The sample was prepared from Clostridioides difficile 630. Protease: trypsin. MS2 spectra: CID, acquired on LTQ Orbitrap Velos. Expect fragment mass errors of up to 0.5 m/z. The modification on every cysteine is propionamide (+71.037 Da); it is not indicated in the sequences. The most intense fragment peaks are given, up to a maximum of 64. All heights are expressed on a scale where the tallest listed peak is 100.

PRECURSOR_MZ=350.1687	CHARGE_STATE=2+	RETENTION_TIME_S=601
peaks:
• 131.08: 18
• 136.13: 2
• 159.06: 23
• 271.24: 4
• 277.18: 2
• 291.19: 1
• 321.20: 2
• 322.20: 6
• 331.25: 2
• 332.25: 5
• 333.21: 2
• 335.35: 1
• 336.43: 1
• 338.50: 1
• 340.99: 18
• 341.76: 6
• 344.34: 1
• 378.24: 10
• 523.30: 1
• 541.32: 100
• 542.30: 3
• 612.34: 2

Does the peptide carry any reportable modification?
No, none to report.

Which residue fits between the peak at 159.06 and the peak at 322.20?
The separation is 163.14, consistent with tyrosine (Y) at residue mass 163.06.

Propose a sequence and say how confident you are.
SAYSSGK [secure]

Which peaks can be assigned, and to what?
m/z 291.19: y3
m/z 378.24: y4
m/z 541.32: y5
m/z 271.24: y5^2
m/z 159.06: b2
m/z 322.20: b3
m/z 131.08: a2
m/z 340.99: precursor-H2O^2
m/z 136.13: immonium Y
m/z 542.30: y5 13C

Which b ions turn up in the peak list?
b2 and b3.